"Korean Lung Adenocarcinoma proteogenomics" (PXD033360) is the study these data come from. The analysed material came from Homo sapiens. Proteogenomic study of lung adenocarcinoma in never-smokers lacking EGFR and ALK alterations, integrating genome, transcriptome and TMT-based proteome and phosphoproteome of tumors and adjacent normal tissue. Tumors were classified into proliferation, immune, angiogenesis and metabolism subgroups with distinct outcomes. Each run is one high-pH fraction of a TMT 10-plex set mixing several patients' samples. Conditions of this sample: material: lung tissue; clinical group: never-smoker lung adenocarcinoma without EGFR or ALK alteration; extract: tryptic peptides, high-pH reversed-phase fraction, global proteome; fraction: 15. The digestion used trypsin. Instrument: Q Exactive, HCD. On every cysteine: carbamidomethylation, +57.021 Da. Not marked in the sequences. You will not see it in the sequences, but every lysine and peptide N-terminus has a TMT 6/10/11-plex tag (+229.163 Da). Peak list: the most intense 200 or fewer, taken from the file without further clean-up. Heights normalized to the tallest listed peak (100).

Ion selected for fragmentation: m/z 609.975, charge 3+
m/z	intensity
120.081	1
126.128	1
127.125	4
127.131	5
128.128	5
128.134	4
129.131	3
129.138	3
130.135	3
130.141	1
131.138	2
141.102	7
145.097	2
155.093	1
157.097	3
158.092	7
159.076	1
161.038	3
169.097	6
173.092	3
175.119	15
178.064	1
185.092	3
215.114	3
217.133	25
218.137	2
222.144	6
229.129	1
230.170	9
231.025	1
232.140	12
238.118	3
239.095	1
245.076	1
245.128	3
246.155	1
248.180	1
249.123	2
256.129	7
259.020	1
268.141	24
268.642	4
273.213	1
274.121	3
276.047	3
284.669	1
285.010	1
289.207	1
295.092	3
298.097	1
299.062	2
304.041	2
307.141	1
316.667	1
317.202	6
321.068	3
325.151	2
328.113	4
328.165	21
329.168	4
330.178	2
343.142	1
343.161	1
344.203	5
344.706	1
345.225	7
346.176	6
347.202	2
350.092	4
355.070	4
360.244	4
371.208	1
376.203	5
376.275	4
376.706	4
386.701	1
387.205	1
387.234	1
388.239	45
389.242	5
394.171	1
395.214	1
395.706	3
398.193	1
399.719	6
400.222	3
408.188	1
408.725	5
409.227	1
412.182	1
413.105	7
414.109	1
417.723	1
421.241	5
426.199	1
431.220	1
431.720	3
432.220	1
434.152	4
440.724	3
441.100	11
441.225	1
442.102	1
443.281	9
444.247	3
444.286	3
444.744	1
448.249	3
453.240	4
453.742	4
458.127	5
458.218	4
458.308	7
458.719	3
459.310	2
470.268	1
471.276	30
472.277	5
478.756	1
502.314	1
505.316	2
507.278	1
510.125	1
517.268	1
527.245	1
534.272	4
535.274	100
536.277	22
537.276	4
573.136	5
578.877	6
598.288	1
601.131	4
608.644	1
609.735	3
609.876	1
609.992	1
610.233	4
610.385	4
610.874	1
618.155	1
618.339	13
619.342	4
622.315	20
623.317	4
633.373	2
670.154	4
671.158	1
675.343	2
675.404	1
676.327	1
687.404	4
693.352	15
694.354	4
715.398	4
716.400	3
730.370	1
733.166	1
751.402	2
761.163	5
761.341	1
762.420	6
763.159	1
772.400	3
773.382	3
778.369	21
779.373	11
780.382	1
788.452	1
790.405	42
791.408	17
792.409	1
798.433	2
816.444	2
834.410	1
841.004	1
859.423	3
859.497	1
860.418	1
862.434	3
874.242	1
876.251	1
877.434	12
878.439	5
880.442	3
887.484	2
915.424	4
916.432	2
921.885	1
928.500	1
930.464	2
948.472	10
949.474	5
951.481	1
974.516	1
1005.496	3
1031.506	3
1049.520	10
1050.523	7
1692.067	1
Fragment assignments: 175.119 -> y1; 246.155 -> y2; 347.202 -> y3; 448.249 -> y4; 622.315 -> y6; 693.352 -> y7; 790.405 -> y8; 395.706 -> y8++; 877.434 -> y9; 948.472 -> y10; 1049.520 -> y11; 317.202 -> b1; 388.239 -> b2; 535.274 -> b3; 880.442 -> b6; 951.481 -> b7; 158.092 -> y1-NH3; 229.129 -> y2-NH3; 330.178 -> y3-NH3; 431.220 -> y4-NH3; 675.343 -> y7-H2O; 676.327 -> y7-NH3; 772.400 -> y8-H2O; 773.382 -> y8-NH3; 386.701 -> y8-H2O++; 859.423 -> y9-H2O; 930.464 -> y10-H2O; 1031.506 -> y11-H2O; 471.276 -> b3-CH4SO; 517.268 -> b3-H2O; 715.398 -> b5-CH4SO; 816.444 -> b6-CH4SO; 862.434 -> b6-H2O; 887.484 -> b7-CH4SO; 974.516 -> b8-CH4SO; 289.207 -> a1; 360.244 -> a2; 507.278 -> a3; 141.102 -> int(PA-CO); 145.097 -> int(TA-CO); 157.097 -> int(SP-CO); 159.076 -> int(AS); 169.097 -> int(PA); 173.092 -> int(TA); 185.092 -> int(SP); 217.133 -> int(PF-CO); 238.118 -> int(ASP-H2O); 245.128 -> int(PF); 249.123 -> int(FT); 256.129 -> int(ASP); 328.165 -> int(PFT-H2O); 343.161 -> int(SPAS); 346.176 -> int(PFT); 120.081 -> imm. F; 230.170 -> tag ion; 126.128 -> reporter ion; 127.125 -> reporter ion; 127.131 -> reporter ion; 128.128 -> reporter ion; 128.134 -> reporter ion; 129.131 -> reporter ion; 129.138 -> reporter ion; 130.135 -> reporter ion; 130.141 -> reporter ion; 131.138 -> reporter ion; 218.137 -> int(PF-CO) isotope; 329.168 -> int(PFT-H2O) isotope; 389.242 -> b2 isotope; 472.277 -> b3-CH4SO isotope; 536.277 -> b3 isotope; 537.276 -> b3 2nd isotope; 623.317 -> y6 isotope; 694.354 -> y7 isotope; 716.400 -> b5-CH4SO isotope; 791.408 -> y8 isotope; 792.409 -> y8 2nd isotope; 878.439 -> y9 isotope; 949.474 -> y10 isotope; 1050.523 -> y11 isotope
Ranking:
1) SAM[Oxidation]PFTASPASSTTAR	99%
Chemical formula: C74[13C]4H127N20[15N]O27S
Calculated monoisotopic mass: 1826.9036 Da
Matched intensity: 61%
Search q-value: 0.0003
Protein match: PDZ and LIM domain protein 1 (PDLIM1, O00151)
Organism: Homo sapiens
Precursor neutral mass: 1826.903 Da